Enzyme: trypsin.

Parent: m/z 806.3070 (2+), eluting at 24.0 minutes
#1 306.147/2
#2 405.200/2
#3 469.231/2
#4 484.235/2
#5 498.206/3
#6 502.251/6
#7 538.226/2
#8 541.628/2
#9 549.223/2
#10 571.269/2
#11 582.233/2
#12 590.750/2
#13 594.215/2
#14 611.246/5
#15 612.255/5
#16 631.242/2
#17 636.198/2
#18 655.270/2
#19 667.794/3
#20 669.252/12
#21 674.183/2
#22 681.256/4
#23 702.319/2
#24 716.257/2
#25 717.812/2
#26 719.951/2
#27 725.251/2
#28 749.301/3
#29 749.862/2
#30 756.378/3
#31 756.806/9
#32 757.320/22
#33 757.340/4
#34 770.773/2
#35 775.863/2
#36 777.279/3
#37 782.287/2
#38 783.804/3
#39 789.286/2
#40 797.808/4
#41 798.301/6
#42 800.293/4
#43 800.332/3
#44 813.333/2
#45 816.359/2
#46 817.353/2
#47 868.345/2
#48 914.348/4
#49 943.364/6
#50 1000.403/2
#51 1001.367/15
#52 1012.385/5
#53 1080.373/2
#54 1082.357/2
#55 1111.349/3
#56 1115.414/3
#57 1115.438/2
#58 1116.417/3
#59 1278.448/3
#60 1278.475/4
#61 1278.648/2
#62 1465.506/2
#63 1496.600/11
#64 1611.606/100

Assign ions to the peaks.
405.200 y3+; 502.251 y4+; 669.252 y5+; 800.293 y6+; 1001.367 y8+; 1115.414 y9+; 1278.475 y10+; 611.246 b5+; 943.364 b8+; 1465.506 b12+; 571.269 y5-H3PO4+; 702.319 y6-H3PO4+; 782.287 y6-H2O+; 816.359 y7-H3PO4+; 590.750 y10-H3PO4++; 655.270 y11-H3PO4++; 594.215 b5-NH3+; 681.256 b6-NH3+; 1012.385 b9-H3PO4+; 306.147 a3+; 757.320 p-H3PO4++; 1611.606 p+; 1116.417 y9+ isotope

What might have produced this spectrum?
FGEYNSNMS[+79.9663]PEEK 0.99